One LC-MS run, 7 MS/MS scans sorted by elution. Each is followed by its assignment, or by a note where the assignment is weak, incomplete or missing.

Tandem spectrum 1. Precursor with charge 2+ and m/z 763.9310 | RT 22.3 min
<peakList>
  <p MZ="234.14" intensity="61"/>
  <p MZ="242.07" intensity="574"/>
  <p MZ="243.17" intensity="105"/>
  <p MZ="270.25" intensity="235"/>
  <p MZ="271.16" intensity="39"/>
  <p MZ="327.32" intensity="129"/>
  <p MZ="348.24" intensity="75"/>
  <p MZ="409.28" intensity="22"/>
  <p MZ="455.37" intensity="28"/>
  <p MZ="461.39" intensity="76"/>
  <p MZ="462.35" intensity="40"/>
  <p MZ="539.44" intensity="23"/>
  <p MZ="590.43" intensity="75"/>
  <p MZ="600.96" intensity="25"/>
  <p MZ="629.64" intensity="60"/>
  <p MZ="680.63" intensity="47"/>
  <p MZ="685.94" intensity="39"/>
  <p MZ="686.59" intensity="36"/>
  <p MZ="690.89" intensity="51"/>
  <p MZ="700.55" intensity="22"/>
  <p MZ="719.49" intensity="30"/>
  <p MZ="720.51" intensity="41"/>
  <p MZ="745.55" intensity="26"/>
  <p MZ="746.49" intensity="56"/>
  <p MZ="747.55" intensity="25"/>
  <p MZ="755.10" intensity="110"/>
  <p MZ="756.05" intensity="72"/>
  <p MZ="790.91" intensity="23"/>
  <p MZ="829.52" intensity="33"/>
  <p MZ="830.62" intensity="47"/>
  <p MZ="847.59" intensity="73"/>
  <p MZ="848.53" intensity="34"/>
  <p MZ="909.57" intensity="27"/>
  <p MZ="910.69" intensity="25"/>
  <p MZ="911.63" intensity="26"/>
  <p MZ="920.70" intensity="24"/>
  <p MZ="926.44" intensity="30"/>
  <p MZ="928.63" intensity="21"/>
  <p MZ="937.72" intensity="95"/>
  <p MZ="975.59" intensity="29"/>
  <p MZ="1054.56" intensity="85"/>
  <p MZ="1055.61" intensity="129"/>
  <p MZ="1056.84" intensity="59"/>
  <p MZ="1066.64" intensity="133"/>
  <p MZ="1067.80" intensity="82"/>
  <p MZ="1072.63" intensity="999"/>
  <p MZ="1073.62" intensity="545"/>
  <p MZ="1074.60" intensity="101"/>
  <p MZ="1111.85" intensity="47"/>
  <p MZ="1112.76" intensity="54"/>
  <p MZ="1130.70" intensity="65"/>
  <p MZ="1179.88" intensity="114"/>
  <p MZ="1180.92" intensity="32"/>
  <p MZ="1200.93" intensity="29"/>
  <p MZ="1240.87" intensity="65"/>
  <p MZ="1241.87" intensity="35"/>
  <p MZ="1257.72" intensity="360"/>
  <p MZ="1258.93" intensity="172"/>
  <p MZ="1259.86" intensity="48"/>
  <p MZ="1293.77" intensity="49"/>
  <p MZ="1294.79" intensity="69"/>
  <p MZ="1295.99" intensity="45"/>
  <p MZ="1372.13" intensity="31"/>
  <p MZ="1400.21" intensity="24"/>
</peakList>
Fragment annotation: 1072.63 y9 | 242.07 a2 | 1073.62 y9 isotope | 1257.72 y11 | 270.25 b2 | 1066.64 b9 | 1055.61 y9-NH3 | 327.32 b3 | 1179.88 b10 | 755.10 parent-H2O++ | 937.72 b8 | 1054.56 y9-H2O | 1067.80 b9 isotope | 461.39 y4 | 590.43 y5 | 348.24 y3 | 847.59 y7 | 234.14 y2 | 1293.77 b11 | 680.63 b6 | 685.94 y12++ | 848.53 y7 isotope | 829.52 y7-H2O | 1180.92 b10 isotope | 719.49 y6 | 975.59 y8 | 455.37 b4 | 600.96 y10++ | 920.70 b8-NH3
Possible identities:
* [Carbamidomethyl]-VLGKPKQEELNSK (confidence 85%)
Calculated monoisotopic mass: 1525.8464 Da
Protein: Myosin light chain 3 (Myl3, P09542)
Taxon: Mus musculus
Stretches of unproven order: S12-K13

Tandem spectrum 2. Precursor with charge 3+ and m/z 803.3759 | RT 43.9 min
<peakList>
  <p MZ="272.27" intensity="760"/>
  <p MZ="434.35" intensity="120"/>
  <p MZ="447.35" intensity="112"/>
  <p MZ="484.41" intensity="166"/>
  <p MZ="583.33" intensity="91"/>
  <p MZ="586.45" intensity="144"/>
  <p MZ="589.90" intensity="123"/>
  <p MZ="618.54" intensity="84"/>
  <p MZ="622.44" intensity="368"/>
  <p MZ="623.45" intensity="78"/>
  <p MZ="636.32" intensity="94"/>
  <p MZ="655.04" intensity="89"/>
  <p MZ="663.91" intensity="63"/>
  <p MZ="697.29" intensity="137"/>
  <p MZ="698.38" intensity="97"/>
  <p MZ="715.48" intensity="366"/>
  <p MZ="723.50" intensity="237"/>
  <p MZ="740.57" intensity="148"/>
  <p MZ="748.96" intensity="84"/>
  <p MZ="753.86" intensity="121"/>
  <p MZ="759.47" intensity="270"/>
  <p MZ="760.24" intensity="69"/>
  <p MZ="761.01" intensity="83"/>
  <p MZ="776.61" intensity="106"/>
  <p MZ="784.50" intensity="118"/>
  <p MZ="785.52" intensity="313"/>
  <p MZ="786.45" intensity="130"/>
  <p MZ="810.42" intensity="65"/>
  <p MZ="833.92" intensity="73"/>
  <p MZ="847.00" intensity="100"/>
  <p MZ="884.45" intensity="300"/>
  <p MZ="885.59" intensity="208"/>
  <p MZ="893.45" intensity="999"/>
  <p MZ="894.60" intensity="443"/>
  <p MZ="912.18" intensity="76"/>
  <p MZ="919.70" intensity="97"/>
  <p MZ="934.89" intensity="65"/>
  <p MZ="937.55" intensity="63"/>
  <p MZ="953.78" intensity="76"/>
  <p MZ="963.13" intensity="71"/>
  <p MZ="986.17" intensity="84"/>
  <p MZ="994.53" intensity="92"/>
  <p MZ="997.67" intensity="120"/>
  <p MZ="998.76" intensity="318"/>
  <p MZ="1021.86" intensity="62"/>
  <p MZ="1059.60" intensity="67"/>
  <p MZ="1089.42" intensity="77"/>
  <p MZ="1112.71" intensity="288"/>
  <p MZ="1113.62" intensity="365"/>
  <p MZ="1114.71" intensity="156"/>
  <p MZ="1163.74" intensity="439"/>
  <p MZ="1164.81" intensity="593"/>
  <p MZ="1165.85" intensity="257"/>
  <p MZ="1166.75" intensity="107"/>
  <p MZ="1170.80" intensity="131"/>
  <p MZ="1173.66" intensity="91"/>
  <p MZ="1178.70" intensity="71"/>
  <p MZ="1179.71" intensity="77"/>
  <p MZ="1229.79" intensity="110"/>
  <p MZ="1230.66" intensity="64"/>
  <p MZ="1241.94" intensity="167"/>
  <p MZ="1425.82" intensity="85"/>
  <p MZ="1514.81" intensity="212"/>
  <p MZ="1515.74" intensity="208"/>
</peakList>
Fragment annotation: 893.45 y8 | 272.27 y2 or b3 | 894.60 y8 isotope | 715.48 b7 | 1514.81 b16 | 1515.74 b16 isotope | 484.41 y4 | 586.45 b6 | 589.90 y11++ | 447.35 y8++ | 1229.79 b13 | 847.00 y17++ | 994.53 y9 | 655.04 b14-H2O++ | 618.54 y12++ | 748.96 b16-H2O++ | 953.78 b20-H2O++ | 1178.70 y11 | 1230.66 b13 isotope | 663.91 b14++
Possible identities:
* VDGSNLEGGSQQGPSTPPNTPDPR picked at isotope +1 (confidence 65%)
* VDGSNLEGGSQQ[Deamidated]GPSTPPNTPDPR (confidence 10%)
* VDGSNLEGGSQ[Deamidated]QGPSTPPNTPDPR (confidence 10%)
Protein: Myozenin-2 (Myoz2, Q9JJW5)
Taxon: Mus musculus

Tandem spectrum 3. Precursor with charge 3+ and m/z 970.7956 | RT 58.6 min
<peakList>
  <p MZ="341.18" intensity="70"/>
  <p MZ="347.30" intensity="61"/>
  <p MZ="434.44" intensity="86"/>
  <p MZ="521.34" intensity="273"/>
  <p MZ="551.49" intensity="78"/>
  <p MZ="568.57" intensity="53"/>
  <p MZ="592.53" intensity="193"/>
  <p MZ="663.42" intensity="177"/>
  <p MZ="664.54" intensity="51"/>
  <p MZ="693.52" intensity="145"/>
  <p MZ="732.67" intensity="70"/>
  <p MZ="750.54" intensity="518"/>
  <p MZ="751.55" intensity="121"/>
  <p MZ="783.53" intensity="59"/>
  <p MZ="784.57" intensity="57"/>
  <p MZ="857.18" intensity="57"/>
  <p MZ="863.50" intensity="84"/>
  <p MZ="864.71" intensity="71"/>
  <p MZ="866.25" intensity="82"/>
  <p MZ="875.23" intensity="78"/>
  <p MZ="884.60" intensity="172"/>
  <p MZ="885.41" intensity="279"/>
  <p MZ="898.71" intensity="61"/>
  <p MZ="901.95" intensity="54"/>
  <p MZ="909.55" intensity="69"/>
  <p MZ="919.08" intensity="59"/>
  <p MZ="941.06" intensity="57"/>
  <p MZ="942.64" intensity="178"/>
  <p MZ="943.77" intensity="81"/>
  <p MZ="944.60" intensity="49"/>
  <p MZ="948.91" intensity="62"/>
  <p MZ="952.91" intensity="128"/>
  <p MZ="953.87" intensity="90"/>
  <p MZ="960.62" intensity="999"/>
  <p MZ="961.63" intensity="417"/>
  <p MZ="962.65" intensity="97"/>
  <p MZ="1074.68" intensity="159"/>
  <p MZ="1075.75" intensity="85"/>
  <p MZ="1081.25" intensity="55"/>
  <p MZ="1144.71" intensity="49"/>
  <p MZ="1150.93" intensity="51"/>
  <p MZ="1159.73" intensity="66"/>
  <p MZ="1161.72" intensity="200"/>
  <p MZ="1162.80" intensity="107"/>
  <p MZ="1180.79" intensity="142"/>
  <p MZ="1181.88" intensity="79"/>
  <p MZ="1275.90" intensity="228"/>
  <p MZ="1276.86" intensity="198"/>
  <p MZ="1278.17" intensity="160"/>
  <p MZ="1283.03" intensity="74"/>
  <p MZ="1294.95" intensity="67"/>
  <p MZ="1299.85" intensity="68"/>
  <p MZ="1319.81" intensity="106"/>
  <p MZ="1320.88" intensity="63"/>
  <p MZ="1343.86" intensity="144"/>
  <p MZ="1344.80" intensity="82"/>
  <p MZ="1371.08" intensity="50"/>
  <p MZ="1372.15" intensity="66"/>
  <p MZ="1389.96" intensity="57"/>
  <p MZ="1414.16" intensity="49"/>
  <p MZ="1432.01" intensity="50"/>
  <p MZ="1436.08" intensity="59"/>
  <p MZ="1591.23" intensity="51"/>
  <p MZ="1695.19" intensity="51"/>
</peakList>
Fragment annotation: 960.62 y10 | 750.54 y8 | 961.63 y10 isotope | 521.34 y5 | 1161.72 y12 | 592.53 y6 | 942.64 y10-H2O | 1278.17 y25++ | 1074.68 y11 | 693.52 y7 | 1343.86 b12 | 1180.79 b11 | 751.55 y8 isotope | 1162.80 y12 isotope | 1319.81 y14 | 434.44 y4 | 1075.75 y11 isotope | 863.50 y9 | 1344.80 b12 isotope | 943.77 y10-H2O isotope | 1181.88 b11 isotope | 875.23 b16++ | 909.55 b17-H2O++ | 1159.73 b22++ | 1320.88 y14 isotope | 1389.96 y27-H2O++ | 1144.71 y12-NH3
Possible identities:
* ILQTDLSHSGQYSC[Carbamidomethyl]SASNPLGTASSTAR picked at isotope +1 (confidence 70%)
* ILQ[Deamidated]TDLSHSGQYSC[Carbamidomethyl]SASNPLGTASSTAR (confidence 15%)
The extra dalton could be deamidation or an isotope peak.
Protein: Titin (Ttn, A2ASS6)
Taxon: Mus musculus

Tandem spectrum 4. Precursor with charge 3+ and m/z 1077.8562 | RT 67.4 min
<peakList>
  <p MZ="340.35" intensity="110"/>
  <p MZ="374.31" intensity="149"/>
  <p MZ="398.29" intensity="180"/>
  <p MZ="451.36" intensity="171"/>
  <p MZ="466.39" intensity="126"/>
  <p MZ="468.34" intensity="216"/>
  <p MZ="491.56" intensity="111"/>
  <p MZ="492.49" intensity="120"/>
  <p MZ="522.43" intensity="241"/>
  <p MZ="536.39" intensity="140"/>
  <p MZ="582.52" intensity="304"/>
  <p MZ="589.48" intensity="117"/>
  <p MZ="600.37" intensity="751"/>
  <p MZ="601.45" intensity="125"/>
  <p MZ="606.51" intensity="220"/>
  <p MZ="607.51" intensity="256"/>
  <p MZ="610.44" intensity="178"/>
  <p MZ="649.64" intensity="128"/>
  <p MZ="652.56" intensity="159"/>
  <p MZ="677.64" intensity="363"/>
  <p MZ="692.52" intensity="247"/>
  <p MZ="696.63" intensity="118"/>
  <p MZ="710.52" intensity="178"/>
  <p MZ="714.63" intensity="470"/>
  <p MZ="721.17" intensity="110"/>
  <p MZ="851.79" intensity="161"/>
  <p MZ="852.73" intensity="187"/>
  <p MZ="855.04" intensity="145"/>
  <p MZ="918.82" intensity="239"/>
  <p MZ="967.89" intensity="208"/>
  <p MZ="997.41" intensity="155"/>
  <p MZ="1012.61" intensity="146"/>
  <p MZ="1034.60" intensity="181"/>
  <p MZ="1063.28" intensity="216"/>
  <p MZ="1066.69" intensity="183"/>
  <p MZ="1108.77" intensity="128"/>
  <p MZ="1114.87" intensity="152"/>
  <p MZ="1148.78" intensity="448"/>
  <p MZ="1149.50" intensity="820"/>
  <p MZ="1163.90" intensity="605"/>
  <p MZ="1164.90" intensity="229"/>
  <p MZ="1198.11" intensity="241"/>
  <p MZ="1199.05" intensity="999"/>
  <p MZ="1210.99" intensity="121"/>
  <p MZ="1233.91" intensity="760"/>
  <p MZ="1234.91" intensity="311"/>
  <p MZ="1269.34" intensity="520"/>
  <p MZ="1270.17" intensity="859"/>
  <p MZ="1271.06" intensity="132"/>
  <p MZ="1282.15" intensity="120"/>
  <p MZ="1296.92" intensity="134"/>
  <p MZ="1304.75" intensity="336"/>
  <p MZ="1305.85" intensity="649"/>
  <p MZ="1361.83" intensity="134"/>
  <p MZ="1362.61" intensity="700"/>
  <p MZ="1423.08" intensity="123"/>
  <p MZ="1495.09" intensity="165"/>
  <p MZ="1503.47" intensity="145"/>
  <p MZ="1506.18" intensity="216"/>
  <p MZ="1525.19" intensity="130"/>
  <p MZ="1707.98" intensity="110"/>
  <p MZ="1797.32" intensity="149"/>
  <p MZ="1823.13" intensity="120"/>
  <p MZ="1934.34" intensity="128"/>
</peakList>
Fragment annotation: 1233.91 y22++ | 600.37 y5 | 1163.90 y10 | 1269.34 y23++ | 714.63 y6 | 1148.78 y20++ | 677.64 b7-NH3 | 1304.75 y24++ | 582.52 y10++ or y5-H2O | 1198.11 y21++ | 918.82 b10-NH3 | 1164.90 y10 isotope | 1506.18 y13 or b15-H2O | 851.79 y7 | 374.31 y3 | 1361.83 y25++ | 601.45 y5 isotope | 1210.99 b12 | 492.49 b5-NH3 | 1282.15 b13 | 696.63 y6-H2O | 491.56 b5-H2O | 1707.98 y15
Possible identities:
* LLGPQNAAAVFQAQNSDVQDSPQHNPEQAR picked at isotope +1 (confidence 20%)
* LLGPQNAAAVFQAQNSDVQDSPQ[Deamidated]HNPEQAR (confidence 15%)
* LLGPQNAAAVFQAQNSDVQDSPQHN[Deamidated]PEQAR (confidence 10%)
* LLGPQNAAAVFQAQNSDVQ[Deamidated]DSPQHNPEQAR (confidence 10%)

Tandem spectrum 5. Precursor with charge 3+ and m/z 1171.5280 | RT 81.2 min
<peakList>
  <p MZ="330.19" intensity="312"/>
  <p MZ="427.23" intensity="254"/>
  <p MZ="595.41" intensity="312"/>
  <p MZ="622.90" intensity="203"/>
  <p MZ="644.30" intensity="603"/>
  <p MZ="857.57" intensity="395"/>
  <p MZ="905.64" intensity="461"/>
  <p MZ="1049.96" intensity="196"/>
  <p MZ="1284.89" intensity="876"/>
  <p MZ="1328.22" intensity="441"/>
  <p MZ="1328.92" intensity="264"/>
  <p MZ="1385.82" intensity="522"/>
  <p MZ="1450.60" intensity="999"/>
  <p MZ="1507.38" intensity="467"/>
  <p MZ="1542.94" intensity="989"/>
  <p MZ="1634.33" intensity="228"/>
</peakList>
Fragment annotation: 1450.60 y26++ | 1542.94 y28++ | 1284.89 y23++ | 1385.82 y25++ | 1507.38 y27++ | 1328.22 y24++ | 595.41 b6-H2O | 330.19 b3 | 1634.33 b30++
Possible identities:
* LTDVAIEDSGEYMC[Carbamidomethyl]EAQN[Deamidated]EAGSDHC[Carbamidomethyl]TGIVIVK (confidence 50%)
* LTDVAIEDSGEYMC[Carbamidomethyl]EAQ[Deamidated]NEAGSDHC[Carbamidomethyl]TGIVIVK (confidence 20%)
* LTDVAIEDSGEYMC[Carbamidomethyl]EAQNEAGSDHC[Carbamidomethyl]TGIVIVK picked at isotope +1 (confidence 5%)

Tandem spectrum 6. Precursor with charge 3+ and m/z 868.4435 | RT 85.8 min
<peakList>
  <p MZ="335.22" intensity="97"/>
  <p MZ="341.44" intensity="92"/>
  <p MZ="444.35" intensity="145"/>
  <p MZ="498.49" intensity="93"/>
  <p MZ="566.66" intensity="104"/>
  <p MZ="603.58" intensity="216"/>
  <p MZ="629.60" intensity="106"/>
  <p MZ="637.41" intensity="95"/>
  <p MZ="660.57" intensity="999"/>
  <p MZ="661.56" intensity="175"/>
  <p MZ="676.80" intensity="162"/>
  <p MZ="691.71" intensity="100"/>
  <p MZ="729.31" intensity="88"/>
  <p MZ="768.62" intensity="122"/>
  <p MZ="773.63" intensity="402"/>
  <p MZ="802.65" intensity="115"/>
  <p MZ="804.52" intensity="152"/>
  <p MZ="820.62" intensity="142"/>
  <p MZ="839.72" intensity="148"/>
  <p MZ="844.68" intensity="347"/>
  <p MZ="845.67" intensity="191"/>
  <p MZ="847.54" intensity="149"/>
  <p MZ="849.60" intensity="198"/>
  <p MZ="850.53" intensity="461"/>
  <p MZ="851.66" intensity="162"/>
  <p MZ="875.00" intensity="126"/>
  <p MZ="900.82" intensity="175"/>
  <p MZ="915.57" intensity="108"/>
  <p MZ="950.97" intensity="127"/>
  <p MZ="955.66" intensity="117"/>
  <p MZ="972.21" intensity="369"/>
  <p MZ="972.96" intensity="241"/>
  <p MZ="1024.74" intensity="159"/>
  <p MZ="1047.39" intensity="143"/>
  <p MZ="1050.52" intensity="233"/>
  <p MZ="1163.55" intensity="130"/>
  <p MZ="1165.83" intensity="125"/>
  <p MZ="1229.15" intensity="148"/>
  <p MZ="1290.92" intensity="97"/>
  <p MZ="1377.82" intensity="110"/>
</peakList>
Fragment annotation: 660.57 y6 | 773.63 y7 | 972.21 b17++ | 844.68 y8 | 603.58 y5 | 845.67 y8 isotope | 661.56 y6 isotope | 900.82 y16++ | 955.66 y9-NH3 | 915.57 b16++ | 629.60 b11++ | 498.49 y4-H2O
Possible identities:
* DFELNALNARIEDEQALGSQLQK picked at isotope +1 (confidence 50%)
* DFELN[Deamidated]ALNARIEDEQALGSQLQK (confidence 15%)
* DFELNALNARIEDEQ[Deamidated]ALGSQLQK (confidence 10%)

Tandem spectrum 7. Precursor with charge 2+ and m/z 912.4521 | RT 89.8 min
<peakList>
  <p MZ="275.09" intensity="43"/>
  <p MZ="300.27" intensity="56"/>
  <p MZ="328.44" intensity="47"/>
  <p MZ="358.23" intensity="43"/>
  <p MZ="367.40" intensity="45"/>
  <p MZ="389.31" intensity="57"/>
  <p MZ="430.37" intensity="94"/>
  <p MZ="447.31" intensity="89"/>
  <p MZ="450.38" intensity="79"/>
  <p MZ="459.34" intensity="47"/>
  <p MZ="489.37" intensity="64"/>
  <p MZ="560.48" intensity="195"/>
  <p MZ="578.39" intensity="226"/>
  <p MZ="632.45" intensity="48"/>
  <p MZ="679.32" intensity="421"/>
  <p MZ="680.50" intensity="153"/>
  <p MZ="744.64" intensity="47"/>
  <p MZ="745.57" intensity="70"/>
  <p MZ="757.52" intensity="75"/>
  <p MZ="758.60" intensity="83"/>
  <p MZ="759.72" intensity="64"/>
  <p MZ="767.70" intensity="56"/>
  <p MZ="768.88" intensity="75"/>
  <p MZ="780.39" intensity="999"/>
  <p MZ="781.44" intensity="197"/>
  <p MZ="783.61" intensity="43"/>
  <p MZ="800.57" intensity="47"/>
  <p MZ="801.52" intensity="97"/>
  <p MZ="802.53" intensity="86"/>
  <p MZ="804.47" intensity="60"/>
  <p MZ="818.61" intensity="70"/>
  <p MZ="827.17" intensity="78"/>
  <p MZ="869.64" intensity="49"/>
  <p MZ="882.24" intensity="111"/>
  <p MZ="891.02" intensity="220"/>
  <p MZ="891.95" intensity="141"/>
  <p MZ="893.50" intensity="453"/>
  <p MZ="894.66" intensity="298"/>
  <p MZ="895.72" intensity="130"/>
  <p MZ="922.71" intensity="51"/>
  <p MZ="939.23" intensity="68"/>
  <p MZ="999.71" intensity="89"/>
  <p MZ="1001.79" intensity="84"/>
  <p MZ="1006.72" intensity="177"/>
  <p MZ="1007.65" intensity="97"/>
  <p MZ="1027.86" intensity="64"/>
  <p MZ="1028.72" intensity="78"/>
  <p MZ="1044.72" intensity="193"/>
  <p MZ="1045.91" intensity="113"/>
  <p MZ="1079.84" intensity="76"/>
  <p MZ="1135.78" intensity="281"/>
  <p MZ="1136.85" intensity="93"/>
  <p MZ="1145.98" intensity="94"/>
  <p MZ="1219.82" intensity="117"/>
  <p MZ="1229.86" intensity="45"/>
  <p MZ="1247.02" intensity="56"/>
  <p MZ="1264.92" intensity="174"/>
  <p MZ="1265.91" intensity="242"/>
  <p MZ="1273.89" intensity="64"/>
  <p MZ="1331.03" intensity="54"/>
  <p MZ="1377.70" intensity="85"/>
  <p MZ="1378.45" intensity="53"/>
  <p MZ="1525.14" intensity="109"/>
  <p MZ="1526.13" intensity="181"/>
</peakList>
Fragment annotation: 780.39 y6 | 893.50 y7 | 679.32 y5 | 894.66 y7 isotope | 1135.78 y9 | 578.39 y4 | 781.44 y6 isotope | 560.48 b4 | 1044.72 b8 | 1006.72 y8 | 1264.92 y10 | 680.50 y5 isotope | 1045.91 b8 isotope | 801.52 b6-NH3 | 1007.65 y8 isotope | 430.37 b3-NH3 | 1145.98 b9 | 1136.85 y9 isotope | 447.31 b3 | 1377.70 y11 | 450.38 y3 | 827.17 y13++ | 818.61 b6 | 1027.86 b8-NH3 | 300.27 b2 | 800.57 b6-H2O | 1229.86 b10-NH3
Possible identities:
* K[Carbamyl]QFLEELLTTQC[Carbamidomethyl]DR (confidence 70%)
* [Carbamyl]-KQFLEELLTTQC[Carbamidomethyl]DR (confidence 20%)
The site of the modification is ambiguous.

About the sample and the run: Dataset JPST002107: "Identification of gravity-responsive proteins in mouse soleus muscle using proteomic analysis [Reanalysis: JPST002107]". Organism: Mus musculus. The protein sample was treated with trypsin for digestion. Instrument = LTQ Orbitrap Elite; fragmentation = CID. Expect fragment mass errors of up to 0.5 m/z.